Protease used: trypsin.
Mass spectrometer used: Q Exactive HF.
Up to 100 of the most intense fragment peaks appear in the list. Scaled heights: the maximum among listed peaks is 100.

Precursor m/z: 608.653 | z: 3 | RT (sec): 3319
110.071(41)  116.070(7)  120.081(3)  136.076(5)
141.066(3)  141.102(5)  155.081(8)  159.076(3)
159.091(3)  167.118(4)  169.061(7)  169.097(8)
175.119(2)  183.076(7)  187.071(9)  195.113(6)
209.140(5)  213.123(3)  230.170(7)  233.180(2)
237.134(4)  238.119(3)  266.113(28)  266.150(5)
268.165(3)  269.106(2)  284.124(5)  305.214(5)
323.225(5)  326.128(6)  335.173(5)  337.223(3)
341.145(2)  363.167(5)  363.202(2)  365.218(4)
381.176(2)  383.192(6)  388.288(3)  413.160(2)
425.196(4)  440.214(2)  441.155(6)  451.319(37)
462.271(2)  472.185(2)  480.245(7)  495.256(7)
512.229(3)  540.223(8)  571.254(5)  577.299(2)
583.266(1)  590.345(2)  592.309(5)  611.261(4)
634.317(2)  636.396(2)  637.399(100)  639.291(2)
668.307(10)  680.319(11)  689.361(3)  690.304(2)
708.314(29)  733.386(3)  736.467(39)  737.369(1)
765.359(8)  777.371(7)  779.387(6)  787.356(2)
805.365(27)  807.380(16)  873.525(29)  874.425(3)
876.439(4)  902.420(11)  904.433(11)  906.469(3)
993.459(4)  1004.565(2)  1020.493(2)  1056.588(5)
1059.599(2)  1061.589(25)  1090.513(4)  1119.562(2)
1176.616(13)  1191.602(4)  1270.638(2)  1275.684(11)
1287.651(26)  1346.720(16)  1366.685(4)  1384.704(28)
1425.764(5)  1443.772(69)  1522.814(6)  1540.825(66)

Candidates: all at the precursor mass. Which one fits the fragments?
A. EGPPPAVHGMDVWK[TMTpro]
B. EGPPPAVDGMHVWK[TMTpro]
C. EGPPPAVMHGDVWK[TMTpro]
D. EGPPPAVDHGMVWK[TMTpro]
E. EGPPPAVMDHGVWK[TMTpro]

B, namely EGPPPAVDGMHVWK[TMTpro]. Counting the matched b and y ions gives 11 for A, 14 for B, 12 for C, 12 for D and 12 for E.

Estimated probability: 0.99
Assignments:
Imm-H: 110.071
internal PA-CO: 141.102
internal GP: 155.081
a2: 159.076
Imm-W: 159.091
internal PP-CO: 167.118
b2-H2O: 169.061
internal PA: 169.097
b2: 187.071
internal PP: 195.113
internal HV-CO: 209.140
internal HV: 237.134
b3-H2O: 266.113
internal PPA: 266.150
internal PAV: 268.165
internal MH: 269.106
b3: 284.124
whole tag: 305.214
internal GMH: 326.128
b4-H2O: 363.167
internal PPPA: 363.202
internal PPAV: 365.218
b4: 381.176
internal PAVD: 383.192
internal GMHV: 425.196
internal PAVDG: 440.214
internal DGMH: 441.155
y1: 451.319
internal PPPAV: 462.271
internal PPAVD: 480.245
internal PAVDGM: 571.254
internal PPPAVD: 577.299
y2: 637.399
y3: 736.467
y4: 873.525
y5: 1004.565
y6: 1061.589
y7: 1176.616
y8: 1275.684
y9: 1346.720
y10-H2O: 1425.764
y10: 1443.772
y11-H2O: 1522.814
y11: 1540.825